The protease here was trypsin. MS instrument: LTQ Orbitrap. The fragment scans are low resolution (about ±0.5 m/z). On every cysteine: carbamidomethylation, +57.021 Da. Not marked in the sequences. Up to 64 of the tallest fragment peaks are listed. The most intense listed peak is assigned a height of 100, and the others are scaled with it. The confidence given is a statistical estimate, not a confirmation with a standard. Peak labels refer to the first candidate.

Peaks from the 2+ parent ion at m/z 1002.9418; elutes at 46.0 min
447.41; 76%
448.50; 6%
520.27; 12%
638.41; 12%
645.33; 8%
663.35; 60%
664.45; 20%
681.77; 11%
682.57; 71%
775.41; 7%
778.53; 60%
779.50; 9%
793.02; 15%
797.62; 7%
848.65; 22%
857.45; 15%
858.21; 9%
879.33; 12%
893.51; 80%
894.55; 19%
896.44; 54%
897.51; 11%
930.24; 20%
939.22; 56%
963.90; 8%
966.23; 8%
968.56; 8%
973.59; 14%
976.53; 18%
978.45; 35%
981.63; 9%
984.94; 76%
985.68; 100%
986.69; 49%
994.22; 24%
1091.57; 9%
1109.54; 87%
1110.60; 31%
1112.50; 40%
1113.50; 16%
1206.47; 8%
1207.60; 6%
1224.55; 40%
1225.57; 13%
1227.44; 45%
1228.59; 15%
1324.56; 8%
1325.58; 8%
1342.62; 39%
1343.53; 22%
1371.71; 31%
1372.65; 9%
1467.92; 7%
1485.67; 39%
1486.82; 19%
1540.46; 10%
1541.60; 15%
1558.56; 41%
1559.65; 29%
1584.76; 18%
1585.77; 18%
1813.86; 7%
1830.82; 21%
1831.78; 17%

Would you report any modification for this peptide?
No reportable modification.

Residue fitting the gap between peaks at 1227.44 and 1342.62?
Gap: 115.18 | Match: aspartate (D) | Residue mass: 115.03

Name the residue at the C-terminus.
Residue: arginine (R).

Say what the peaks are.
y6 at 663.35, y7 at 778.53, y8 at 893.51, y10 at 1109.54, y11 at 1224.55, y12 at 1371.71, y13 at 1485.67, y14 at 1584.76, y14++ at 793.02, y15++ at 857.45, y16++ at 939.22, b4 at 520.27, b7 at 896.44, b9 at 1112.50, b10 at 1227.44, b11 at 1342.62, b13 at 1558.56, b16 at 1830.82, y6-H2O at 645.33, y10-H2O at 1091.57, y11-H2O at 1206.47, y15-H2O++ at 848.65, b7-NH3 at 879.33, b11-H2O at 1324.56, b13-NH3 at 1541.60, b16-NH3 at 1813.86, y4 or y8++ at 447.41, prec-H2O++ at 994.22, y6 M+1 at 664.45, y7 M+1 at 779.50, y8 M+1 at 894.55, b7 M+1 at 897.51, y10 M+1 at 1110.60, b9 M+1 at 1113.50, y11 M+1 at 1225.57, b10 M+1 at 1228.59, b11 M+1 at 1343.53, y12 M+1 at 1372.65, y13 M+1 at 1486.82, b13 M+1 at 1559.65, y14 M+1 at 1585.77, b16 M+1 at 1831.78

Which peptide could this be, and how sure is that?
1. KYEVNFDTDDDTDSGKR (confidence 0.99)